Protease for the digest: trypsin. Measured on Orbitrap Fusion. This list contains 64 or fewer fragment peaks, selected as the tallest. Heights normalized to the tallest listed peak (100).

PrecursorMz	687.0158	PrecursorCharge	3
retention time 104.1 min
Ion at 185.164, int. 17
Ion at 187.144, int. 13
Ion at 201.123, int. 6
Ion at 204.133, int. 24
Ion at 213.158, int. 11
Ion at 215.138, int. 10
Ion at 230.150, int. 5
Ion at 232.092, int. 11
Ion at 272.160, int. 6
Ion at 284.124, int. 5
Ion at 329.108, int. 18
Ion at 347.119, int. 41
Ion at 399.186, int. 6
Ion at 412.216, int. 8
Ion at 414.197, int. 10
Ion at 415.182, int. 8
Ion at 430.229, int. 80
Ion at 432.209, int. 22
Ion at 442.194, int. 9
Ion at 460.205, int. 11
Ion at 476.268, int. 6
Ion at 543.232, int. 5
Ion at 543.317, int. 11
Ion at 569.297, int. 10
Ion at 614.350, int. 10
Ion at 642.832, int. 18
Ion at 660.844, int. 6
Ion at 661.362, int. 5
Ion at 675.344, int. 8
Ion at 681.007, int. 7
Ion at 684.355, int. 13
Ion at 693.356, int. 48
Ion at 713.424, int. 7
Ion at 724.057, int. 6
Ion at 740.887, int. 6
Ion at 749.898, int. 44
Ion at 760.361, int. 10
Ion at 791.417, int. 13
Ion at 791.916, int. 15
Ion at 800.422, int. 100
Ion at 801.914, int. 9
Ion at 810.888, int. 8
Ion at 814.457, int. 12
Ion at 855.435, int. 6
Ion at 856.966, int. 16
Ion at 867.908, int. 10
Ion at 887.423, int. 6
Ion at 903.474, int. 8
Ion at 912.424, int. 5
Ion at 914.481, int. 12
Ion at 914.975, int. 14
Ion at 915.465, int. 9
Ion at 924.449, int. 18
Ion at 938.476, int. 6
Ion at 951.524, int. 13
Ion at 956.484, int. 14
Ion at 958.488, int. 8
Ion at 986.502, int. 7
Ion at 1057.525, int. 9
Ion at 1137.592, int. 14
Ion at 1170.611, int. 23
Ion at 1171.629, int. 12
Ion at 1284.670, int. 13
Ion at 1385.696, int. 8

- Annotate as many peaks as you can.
  m/z 187.14: IT-CO internal
m/z 201.12: TV internal
m/z 204.13: y2
m/z 215.14: IT internal
m/z 232.09: b3
m/z 272.16: y5(2+)
m/z 284.12: PEG internal
m/z 329.11: b4-H2O
m/z 347.12: b4
m/z 412.22: y4-H2O
m/z 430.23: y4
m/z 432.21: a5
m/z 442.19: b5-H2O
m/z 460.21: b5
m/z 476.27: y9(2+)
m/z 543.23: b6-H2O
m/z 543.32: y5
m/z 569.30: y11(2+)
m/z 614.35: y6
m/z 642.83: y12(2+)
m/z 681.01: precursor-H2O(3+)
m/z 684.36: y13-H2O(2+)
m/z 693.36: y13(2+)
m/z 713.42: y7
m/z 740.89: y14-H2O(2+)
m/z 749.90: y14(2+)
m/z 791.42: y15-H2O(2+)
m/z 791.92: y15-NH3(2+)
m/z 800.42: y15(2+)
m/z 814.46: y8
m/z 856.97: y16(2+)
m/z 914.48: y17(2+)
m/z 914.98: y17(2+) isotope
m/z 951.52: y9
m/z 986.50: y19(2+)
m/z 1137.59: y11
m/z 1284.67: y12
m/z 1385.70: y13

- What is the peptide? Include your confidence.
  SGSDITLTFGEHTVALPEGK
How sure: very high